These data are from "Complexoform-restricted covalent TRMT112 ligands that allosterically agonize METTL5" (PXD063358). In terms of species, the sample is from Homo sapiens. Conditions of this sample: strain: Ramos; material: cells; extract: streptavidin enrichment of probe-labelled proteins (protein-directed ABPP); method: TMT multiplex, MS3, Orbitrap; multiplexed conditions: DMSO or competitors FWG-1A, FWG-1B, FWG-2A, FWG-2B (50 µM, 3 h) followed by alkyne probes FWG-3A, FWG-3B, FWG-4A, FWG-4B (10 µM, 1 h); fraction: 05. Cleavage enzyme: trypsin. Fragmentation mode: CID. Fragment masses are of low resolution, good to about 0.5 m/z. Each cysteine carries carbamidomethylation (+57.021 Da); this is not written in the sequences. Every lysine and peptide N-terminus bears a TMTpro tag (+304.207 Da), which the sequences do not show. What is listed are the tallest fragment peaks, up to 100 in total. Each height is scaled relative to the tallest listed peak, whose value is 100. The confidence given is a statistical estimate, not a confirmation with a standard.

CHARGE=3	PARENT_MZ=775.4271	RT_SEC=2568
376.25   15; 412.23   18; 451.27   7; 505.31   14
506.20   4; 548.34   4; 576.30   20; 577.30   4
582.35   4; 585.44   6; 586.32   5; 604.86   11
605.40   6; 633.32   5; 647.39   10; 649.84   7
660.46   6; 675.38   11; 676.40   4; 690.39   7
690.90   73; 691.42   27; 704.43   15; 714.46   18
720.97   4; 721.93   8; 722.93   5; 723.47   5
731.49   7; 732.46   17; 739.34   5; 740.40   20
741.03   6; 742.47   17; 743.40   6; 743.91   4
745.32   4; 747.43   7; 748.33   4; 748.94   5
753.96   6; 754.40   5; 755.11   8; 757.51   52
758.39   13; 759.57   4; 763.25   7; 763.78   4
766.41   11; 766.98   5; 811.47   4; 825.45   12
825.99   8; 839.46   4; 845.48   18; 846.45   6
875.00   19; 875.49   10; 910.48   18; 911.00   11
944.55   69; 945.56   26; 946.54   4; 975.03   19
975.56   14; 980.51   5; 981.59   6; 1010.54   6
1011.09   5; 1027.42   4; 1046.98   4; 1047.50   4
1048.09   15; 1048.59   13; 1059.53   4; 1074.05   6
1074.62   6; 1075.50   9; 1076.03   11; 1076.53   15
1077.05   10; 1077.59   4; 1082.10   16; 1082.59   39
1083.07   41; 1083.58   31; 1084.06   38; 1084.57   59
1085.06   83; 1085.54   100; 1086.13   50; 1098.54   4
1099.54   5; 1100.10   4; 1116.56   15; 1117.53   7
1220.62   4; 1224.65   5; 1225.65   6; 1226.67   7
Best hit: AEAAEKGDVGLVAENSR
Estimated confidence: 98%
Other possibilities: none in contention
Backbone bonds with an ion: 8 of 16; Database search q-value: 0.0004; Precursor neutral mass: 2323.259 Da; Stretches of unproven order: A1-A4, E5-K6, G10-L11, A13-S16
Annotation: y5 576.30; y6 675.38; y8 845.48; y9 944.55; y10 1059.53; y11 1116.56; y13^2+ 839.46; b4 647.39; b6^2+ 604.86; b8^2+ 690.90; b9^2+ 740.40; b11^2+ 825.45; b16^2+ 1076.03; a3 548.34; y3 or b1 376.25; b2 or y4 505.31; y14^2+ or b12^2+ 875.00; y15^2+ or b13^2+ 910.48; y16^2+ or b14^2+ 975.03; y5 isotope 577.30; y6 isotope 676.40; y8 isotope 846.45; y9 isotope 945.56; y11 isotope 1117.53